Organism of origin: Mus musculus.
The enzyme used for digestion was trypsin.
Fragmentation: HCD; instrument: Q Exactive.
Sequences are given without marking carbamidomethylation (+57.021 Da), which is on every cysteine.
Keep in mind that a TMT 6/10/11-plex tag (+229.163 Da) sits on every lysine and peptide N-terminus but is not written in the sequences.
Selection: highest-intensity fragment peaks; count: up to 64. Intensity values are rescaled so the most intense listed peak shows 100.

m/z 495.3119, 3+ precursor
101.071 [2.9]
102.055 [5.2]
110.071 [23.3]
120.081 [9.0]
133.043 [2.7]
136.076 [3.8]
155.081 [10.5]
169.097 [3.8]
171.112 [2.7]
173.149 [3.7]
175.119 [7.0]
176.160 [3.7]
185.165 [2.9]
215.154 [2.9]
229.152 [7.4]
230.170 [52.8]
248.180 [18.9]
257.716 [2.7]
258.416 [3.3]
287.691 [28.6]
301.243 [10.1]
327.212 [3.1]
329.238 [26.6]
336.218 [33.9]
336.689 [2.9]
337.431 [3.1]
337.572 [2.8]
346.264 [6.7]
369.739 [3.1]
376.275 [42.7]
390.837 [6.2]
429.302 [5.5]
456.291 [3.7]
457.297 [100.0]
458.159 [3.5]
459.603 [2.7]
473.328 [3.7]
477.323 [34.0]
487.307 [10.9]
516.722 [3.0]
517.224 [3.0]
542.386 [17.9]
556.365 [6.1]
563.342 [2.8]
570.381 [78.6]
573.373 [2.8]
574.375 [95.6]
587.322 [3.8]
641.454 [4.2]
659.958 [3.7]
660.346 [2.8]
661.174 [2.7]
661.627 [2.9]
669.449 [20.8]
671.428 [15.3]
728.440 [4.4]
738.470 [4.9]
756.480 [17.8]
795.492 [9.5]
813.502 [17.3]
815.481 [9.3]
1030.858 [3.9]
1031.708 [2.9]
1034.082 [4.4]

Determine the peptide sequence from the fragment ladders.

Converting the precursor at m/z 495.3119 (3+) to neutral mass gives 1482.914 Da.

The y-ion series, read from the C-terminus, with a start of 19.018 (water plus a proton):
y1 376.275: +357.257 = K(+229.16)
y2 477.323: +101.048 = T
y3 574.375: +97.052 = P
y4 671.428: +97.053 = P
y6 815.481: +144.053 = a gap that fits G + S (order open)
Between the last y ion and the whole peptide (MH+): 668.44 = unidentified residues

Take a proton (1.007) as the start and read the b series from the N-terminus:
b1 329.238: +328.231 = V with the terminal +229.16
b2 457.297: +128.059 = Q
b3 570.381: +113.084 = L/I
b4 669.449: +99.068 = V
b5 756.480: +87.031 = S
b6 813.502: +57.022 = G

The peptide that matches is VQLVSGPPTK, with a calculated mass of 1482.918 Da. Note that the steps do not separate L from I.

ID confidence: high
Fragment matches: 376.275 -> y1 | 477.323 -> y2 | 574.375 -> y3 | 287.691 -> y3++ | 671.428 -> y4 | 336.218 -> y4++ | 815.481 -> y6 | 329.238 -> b1 | 457.297 -> b2 | 570.381 -> b3 | 669.449 -> b4 | 756.480 -> b5 | 813.502 -> b6 | 556.365 -> y3-H2O | 327.212 -> y4-H2O++ | 738.470 -> b5-H2O | 795.492 -> b6-H2O | 301.243 -> a1 | 429.302 -> a2 | 542.386 -> a3 | 641.454 -> a4 | 155.081 -> int(GP) | 101.071 -> immonium Q | 230.170 -> cleaved tag